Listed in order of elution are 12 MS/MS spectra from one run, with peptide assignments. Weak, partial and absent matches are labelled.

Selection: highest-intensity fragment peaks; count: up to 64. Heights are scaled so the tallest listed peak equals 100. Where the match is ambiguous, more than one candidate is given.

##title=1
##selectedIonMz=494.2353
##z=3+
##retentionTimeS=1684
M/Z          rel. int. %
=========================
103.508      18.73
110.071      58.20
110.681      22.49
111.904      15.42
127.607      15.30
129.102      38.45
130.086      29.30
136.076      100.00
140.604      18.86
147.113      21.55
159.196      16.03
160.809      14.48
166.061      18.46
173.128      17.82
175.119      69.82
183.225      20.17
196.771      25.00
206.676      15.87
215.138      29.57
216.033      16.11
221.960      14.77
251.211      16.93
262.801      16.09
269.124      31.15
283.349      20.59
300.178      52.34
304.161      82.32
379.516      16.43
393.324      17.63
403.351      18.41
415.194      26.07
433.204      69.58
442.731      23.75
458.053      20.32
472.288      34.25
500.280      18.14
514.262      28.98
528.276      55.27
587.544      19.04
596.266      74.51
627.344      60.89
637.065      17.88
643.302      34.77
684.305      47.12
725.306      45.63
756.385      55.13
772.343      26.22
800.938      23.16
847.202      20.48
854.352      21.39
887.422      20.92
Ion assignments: y1 175.119, y2 304.161, y3 433.204, y4 596.266, y5 725.306, y6 854.352, y10(2+) 684.305, b4 528.276, b5 627.344, b6 756.385, y3-H2O 415.194, a2 215.138, a4 500.280, int(EREV) 514.262, Imm-Y 136.076
Proposed peptide: IEREVEEYEER
Match confidence: 99%
Monoisotopic mass: 1479.6842 Da | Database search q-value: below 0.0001 | Observed mass: 1479.684 Da

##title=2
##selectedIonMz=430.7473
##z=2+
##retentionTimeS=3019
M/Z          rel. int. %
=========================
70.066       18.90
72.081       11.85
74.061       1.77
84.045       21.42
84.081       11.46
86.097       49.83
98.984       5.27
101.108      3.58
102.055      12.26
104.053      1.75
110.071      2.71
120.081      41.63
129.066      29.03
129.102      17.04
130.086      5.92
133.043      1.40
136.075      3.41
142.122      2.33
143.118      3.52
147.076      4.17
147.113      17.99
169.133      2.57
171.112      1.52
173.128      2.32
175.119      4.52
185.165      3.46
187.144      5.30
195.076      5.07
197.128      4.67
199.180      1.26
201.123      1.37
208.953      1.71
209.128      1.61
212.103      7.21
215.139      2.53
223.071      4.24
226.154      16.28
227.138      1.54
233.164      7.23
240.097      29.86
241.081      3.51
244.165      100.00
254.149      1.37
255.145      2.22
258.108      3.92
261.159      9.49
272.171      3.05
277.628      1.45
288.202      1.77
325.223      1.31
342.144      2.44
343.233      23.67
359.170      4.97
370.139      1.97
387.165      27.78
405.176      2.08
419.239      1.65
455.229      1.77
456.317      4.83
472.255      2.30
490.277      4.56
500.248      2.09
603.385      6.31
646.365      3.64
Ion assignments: y1 147.113, y2 244.165, y3 343.233, y4 456.317, y5 603.385, b2 258.108, b3 405.176, y1-H2O 129.102, y1-NH3 130.086, y2-H2O 226.154, y2-NH3 227.138, y3-H2O 325.223, b2-H2O 240.097, b2-NH3 241.081, b3-H2O 387.165, b4-H2O 500.248, a1 102.055, int(VP-CO) 169.133, int(VP) 197.128, int(FL-CO) 233.164, int(FL) 261.159, Imm-P 70.066, Imm-V 72.081, Imm-E-H2O 84.045, Imm-K-NH3 84.081, Imm-L/I 86.097, Imm-K 101.108, Imm-F 120.081
Proposed peptide: EQFLVPK
Match confidence: 99%
Monoisotopic mass: 859.4804 Da | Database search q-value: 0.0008 | Observed mass: 859.480 Da

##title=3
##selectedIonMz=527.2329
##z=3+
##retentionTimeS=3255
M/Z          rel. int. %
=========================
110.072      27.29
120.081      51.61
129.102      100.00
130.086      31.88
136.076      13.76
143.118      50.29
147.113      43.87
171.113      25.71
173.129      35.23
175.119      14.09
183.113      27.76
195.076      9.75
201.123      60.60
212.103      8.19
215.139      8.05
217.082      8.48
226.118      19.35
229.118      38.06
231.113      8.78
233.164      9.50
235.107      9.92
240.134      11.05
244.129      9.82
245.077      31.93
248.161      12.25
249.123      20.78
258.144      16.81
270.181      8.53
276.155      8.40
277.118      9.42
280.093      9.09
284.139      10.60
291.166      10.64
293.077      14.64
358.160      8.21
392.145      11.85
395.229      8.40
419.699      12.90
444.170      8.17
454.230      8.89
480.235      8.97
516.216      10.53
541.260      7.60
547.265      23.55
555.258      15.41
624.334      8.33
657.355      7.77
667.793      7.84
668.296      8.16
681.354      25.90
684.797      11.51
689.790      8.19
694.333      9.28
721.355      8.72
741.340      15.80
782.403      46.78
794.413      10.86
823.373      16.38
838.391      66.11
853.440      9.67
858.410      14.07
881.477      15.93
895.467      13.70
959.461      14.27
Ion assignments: y1 147.113, y2 248.161, y3 395.229, y4 555.258, y5 741.340, y6 838.391, y6(2+) 419.699, y8(2+) 541.260, y11(2+) 684.797, b2 212.103, y1-H2O 129.102, y1-NH3 130.086, b2-NH3 195.076, int(PWC[Carbamidomethyl]) 444.170, Imm-F 120.081
Proposed peptide: NPDGDDKPWC[Carbamidomethyl]FTK
Match confidence: 99%
Monoisotopic mass: 1578.6773 Da | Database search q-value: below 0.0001 | Observed mass: 1578.677 Da
Another precursor seems to contribute: LDEFITHNM[Oxidation]ALEK, charge 3, m/z 526.26; its peaks: b2 229.118, y2 276.155, b3 358.160, y6 721.355, y7 858.410, y8 959.461

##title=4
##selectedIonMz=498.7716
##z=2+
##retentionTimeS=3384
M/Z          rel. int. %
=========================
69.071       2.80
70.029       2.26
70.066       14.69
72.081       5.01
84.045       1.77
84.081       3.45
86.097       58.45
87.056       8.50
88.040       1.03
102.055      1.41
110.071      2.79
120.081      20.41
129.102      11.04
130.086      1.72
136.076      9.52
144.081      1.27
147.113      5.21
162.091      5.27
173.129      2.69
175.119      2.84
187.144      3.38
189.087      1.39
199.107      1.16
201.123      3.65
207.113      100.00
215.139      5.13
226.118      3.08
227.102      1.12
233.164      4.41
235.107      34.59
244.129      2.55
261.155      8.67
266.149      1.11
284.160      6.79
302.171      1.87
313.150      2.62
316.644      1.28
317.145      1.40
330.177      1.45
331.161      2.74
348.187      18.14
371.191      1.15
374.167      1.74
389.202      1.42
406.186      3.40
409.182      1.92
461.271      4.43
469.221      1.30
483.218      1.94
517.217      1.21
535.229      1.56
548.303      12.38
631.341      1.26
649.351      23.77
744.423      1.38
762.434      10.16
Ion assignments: y1 147.113, y2 261.155, y4 461.271, y5 548.303, y7 762.434, b2 235.107, b3 348.187, b6 649.351, y1-H2O 129.102, y1-NH3 130.086, y2-NH3 244.129, y3-NH3 331.161, y7-H2O 744.423, b3-H2O 330.177, b6-H2O 631.341, a2 207.113, int(SI-CO) 173.129, int(IT-CO) 187.144, int(TS) 189.087, int(SI) 201.123, int(IT) 215.139, int(ITS-H2O) 284.160, int(ITS) 302.171, int(TSIS) 389.202, Imm-K-NH3 84.081, Imm-L/I 86.097, Imm-N 87.056, Imm-F 120.081
Proposed peptide: SFITSISNK
Match confidence: 99%
Monoisotopic mass: 995.5288 Da | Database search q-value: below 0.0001 | Observed mass: 995.529 Da

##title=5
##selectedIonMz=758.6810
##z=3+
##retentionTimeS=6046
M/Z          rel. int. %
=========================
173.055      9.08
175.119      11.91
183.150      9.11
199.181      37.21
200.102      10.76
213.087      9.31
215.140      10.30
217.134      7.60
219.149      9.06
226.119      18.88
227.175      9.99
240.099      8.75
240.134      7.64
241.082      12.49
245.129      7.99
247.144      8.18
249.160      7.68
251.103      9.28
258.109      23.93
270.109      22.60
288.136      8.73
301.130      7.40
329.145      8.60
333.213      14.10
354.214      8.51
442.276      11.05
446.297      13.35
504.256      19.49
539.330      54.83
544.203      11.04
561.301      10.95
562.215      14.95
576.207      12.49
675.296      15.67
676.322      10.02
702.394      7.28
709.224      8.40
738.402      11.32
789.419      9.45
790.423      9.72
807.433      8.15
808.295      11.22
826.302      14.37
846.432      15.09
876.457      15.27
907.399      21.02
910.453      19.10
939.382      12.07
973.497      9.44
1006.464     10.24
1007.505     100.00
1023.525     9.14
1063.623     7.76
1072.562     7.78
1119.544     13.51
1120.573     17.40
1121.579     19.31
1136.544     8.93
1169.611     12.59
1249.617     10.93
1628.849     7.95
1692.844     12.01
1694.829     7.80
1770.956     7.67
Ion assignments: y3 333.213, y4 446.297, y6 738.402, y8 910.453, y9 1007.505, y9(2+) 504.256, y10 1136.544, b2 173.055, b6 576.207, b8 826.302, b9 939.382, y4-NH3(2+) 215.140, b8-H2O 808.295, int(PGD) 270.109, int(AQE) 329.145, int(PGDYE) 562.215, int(PGDYEI) 675.296
Proposed peptide: DGSC[Carbamidomethyl]GVSYIAQEPGDYEISVK
Match confidence: 99%
Monoisotopic mass: 2273.0158 Da | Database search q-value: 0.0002 | Observed mass: 2273.021 Da

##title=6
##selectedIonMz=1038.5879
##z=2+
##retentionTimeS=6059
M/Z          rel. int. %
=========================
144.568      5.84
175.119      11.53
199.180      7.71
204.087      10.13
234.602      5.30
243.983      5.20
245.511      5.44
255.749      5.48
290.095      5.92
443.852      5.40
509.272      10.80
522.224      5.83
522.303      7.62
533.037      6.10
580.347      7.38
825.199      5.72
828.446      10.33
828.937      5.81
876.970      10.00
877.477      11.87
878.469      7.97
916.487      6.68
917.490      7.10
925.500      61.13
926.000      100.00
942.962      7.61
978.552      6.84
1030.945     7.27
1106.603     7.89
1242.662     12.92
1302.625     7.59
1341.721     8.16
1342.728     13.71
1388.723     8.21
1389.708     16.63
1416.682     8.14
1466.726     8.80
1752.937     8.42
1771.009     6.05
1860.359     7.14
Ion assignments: y1 175.119, y4 522.303, y7 878.469, y10 1242.662, y11 1341.721, y15(2+) 828.446, y16 1752.937, y16(2+) 876.970, y17(2+) 925.500, y17-H2O(2+) 916.487, a2 199.180, int(PPGSGI) 509.272, y16(2+) iso1 877.477, y17(2+) iso1 926.000
Proposed peptide: IIPPGSGIVHQVNLEYLAR
Match confidence: 90%
Monoisotopic mass: 2075.1528 Da | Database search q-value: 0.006 | Observed mass: 2075.161 Da

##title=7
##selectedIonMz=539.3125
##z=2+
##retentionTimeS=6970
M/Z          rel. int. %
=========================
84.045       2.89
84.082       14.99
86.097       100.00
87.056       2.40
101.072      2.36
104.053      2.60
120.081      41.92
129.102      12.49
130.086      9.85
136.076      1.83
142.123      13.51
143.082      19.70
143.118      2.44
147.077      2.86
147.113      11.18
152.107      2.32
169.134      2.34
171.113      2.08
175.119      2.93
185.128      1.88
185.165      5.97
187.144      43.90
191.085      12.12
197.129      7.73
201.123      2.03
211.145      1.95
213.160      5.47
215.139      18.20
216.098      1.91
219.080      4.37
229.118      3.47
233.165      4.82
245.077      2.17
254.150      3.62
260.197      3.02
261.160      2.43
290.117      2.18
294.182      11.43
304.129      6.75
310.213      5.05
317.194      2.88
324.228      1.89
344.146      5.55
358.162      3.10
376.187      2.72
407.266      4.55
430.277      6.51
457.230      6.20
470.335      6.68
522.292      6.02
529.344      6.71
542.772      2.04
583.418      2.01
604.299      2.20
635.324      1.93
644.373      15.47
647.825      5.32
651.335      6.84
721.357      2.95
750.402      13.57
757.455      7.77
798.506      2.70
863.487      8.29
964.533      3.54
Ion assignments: y1 147.113, y2 294.182, y3 407.266, y4 522.292, y5 651.335, y6 750.402, y7 863.487, y8 964.533, b2 215.139, y1-H2O 129.102, y1-NH3 130.086, b2-H2O 197.129, b3-H2O 310.213, a2 187.144, int(IV-CO) 185.165, int(VE-CO) 201.123, int(IV) 213.160, int(VE) 229.118, int(LF-CO) 233.165, int(ED) 245.077, int(LF) 261.160, int(VED) 344.146, int(EDL) 358.162, int(DLF) 376.187, int(IVED) 457.230, Imm-E-H2O 84.045, Imm-K-NH3 84.082, Imm-L/I 86.097, Imm-F 120.081
Proposed peptide: ITIVEDLFK
Match confidence: 99%
Monoisotopic mass: 1076.6118 Da | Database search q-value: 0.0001 | Observed mass: 1076.610 Da

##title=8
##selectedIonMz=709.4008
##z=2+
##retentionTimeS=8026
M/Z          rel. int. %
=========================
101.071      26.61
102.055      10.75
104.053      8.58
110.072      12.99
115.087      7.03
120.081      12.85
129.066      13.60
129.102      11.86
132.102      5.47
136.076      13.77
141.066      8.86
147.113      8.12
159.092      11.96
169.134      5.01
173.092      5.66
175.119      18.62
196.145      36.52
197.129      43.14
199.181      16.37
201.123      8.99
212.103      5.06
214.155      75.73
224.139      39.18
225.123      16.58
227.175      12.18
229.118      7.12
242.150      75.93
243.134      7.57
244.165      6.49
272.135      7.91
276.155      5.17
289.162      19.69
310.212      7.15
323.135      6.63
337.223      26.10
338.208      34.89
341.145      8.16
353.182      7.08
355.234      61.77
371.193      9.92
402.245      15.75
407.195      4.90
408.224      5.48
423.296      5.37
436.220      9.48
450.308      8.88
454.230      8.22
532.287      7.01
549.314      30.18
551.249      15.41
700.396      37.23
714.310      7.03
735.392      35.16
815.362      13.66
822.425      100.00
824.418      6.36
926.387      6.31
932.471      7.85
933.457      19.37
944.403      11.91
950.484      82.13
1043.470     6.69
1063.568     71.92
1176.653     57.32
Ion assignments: y1 175.119, y2 289.162, y3 402.245, y4 549.314, y5 735.392, y6 822.425, y7 950.484, y8 1063.568, y8(2+) 532.287, y9 1176.653, b2 242.150, b3 355.234, y2-NH3 272.135, y7-H2O 932.471, y7-NH3 933.457, b2-H2O 224.139, b2-NH3 225.123, b3-H2O 337.223, b3-NH3 338.208, b4-H2O 450.308, a1 101.071, a2 214.155, parent-H2O(2+) 700.396, int(LL-CO) 199.181, int(LL) 227.175, Imm-F 120.081, Imm-W 159.092
Proposed peptide: QLLLQSWFINR
Match confidence: 99%
Monoisotopic mass: 1416.7878 Da | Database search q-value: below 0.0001 | Observed mass: 1416.787 Da

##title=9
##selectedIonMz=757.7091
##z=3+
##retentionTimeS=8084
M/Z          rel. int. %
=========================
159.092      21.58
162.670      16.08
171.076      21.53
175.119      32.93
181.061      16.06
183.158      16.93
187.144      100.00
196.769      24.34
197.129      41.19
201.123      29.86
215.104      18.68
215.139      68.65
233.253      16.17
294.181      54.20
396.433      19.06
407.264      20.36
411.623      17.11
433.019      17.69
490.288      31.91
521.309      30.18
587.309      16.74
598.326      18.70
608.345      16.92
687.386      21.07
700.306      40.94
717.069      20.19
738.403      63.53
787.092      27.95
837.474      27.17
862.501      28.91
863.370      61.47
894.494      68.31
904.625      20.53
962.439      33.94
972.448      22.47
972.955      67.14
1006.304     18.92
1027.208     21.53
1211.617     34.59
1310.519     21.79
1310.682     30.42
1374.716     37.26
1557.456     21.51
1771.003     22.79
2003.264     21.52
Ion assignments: y2 294.181, y3 407.264, y4 521.309, y7 862.501, y16(2+) 972.448, b2 215.139, b2-H2O 197.129, a2 187.144
Proposed peptide: ITIC[Carbamidomethyl]GDTHGQYYDLLNIFK
Match confidence: 90%
Monoisotopic mass: 2270.1042 Da | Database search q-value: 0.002 | Observed mass: 2270.105 Da
Another precursor seems to contribute: WGEAGAQYVVESTGVFTTIEK, charge 3, m/z 758.04; its peaks: y4 490.288, b7 700.306, y6 738.403, y7 837.474, b8 863.370, y8 894.494, b9 962.439, y11 1211.617, y12 1310.682

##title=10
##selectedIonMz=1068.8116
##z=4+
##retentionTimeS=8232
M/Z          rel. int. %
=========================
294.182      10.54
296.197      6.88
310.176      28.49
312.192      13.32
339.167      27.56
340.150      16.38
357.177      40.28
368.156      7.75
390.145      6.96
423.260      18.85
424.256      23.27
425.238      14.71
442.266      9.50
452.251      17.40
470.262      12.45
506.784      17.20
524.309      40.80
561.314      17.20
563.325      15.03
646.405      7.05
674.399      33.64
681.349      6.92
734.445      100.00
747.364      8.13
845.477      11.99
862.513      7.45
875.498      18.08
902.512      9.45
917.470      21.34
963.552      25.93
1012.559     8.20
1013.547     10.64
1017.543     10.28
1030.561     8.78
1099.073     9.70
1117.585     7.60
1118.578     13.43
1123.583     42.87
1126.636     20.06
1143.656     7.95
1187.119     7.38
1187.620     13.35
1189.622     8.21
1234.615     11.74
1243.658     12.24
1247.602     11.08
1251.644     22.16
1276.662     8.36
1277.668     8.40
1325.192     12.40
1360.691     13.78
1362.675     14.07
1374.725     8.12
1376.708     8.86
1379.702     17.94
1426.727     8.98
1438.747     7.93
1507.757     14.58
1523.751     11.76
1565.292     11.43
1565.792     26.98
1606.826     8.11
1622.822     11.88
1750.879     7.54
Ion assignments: y2 310.176, y3 423.260, y4 524.309, y6 734.445, y7 862.513, y8 963.552, y9 1123.583, y10 1251.644, y11 1379.702, y12 1507.757, y13 1606.826, y27(2+) 1565.292, b3 357.177, b4 470.262, b9 1030.561, b10 1143.656, y7-NH3 845.477, y10-NH3 1234.615, y11-NH3 1362.675, y11-H2O(2+) 681.349, b3-H2O 339.167, b3-NH3 340.150, b4-H2O 452.251, b8-H2O 875.498, b9-H2O 1012.559, b9-NH3 1013.547, b9-H2O(2+) 506.784, b10-NH3 1126.636, b10-H2O(2+) 563.325, b22-NH3(2+) 1187.119, b23-NH3(2+) 1243.658, b24-NH3(2+) 1325.192, b25-NH3(2+) 1374.725, b26-NH3(2+) 1438.747, a4 442.266, int(PIT-H2O) 294.182, int(PVV) 296.197, int(PIT) 312.192, int(QC[Carbamidomethyl]T) 390.145, int(PVVQ) 424.256, int(DIPV) 425.238, int(PVVQH) 561.314, int(PVVQHL) 674.399, b22-NH3(2+) iso1 1187.620, y27(2+) iso1 1565.792
Proposed peptide: QLDIPVVQHLPGVGSNLQDHLELYVQQQC[Carbamidomethyl]TQPITLYK
Match confidence: 90%
Monoisotopic mass: 4271.2049 Da | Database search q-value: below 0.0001 | Observed mass: 4271.217 Da

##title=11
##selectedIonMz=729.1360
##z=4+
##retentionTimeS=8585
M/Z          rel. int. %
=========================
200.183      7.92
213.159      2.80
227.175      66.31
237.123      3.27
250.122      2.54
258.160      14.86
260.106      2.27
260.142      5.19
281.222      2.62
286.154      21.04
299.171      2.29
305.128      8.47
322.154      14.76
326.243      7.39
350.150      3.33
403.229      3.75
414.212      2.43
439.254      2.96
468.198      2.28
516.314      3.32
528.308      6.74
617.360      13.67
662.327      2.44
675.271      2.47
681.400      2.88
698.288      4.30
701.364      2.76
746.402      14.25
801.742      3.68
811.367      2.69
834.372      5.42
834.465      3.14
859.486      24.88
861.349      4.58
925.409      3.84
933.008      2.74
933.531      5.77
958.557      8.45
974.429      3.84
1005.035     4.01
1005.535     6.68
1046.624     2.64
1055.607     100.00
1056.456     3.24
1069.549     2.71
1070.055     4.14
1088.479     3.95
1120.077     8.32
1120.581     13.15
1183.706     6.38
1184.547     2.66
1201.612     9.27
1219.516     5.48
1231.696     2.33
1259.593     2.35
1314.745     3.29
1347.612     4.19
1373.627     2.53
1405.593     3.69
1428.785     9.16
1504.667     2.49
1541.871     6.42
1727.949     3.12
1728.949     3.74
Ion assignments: y3 403.229, y4 516.314, y5 617.360, y6 746.402, y7 859.486, y8 958.557, y9 1055.607, y9(2+) 528.308, y10 1183.706, y11 1314.745, y12 1428.785, y13 1541.871, y14 1727.949, y15(2+) 933.008, y17(2+) 1005.035, y18(2+) 1069.549, y19(2+) 1120.077, y20(2+) 1201.612, b2 227.175, b3 326.243, int(LV) 213.159, int(VW-CO) 258.160, int(MK) 260.142, int(VW) 286.154, int(WY-CO) 322.154, int(WY) 350.150, int(WIN) 414.212, int(PVLE) 439.254, int(GSHW) 468.198, y17(2+) iso1 1005.535, y18(2+) iso1 1070.055, y19(2+) iso1 1120.581, y14 iso1 1728.949
Proposed peptide: ILVWYTEGSHWINMKPVLETLIDR
Match confidence: 99%
Monoisotopic mass: 2912.5259 Da | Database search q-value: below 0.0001 | Observed mass: 2912.515 Da

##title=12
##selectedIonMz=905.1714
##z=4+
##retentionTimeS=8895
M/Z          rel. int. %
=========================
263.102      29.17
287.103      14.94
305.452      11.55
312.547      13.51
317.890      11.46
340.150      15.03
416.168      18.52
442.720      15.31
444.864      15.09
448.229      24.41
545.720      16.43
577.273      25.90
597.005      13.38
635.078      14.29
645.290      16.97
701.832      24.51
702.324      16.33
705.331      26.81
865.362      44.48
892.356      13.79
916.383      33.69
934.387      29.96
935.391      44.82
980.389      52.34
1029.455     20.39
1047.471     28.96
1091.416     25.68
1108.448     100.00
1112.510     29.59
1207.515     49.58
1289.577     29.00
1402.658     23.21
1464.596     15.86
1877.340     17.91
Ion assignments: no assignments
Proposed peptide: no confident match
Observed mass: 3616.656 Da

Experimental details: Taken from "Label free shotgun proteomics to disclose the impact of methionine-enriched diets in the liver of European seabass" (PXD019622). Sample organism: Dicentrarchus labrax. Sample details: material: liver; time: 85 days of feeding. Protease for the digest: trypsin. Mass spectrometer used: Q Exactive.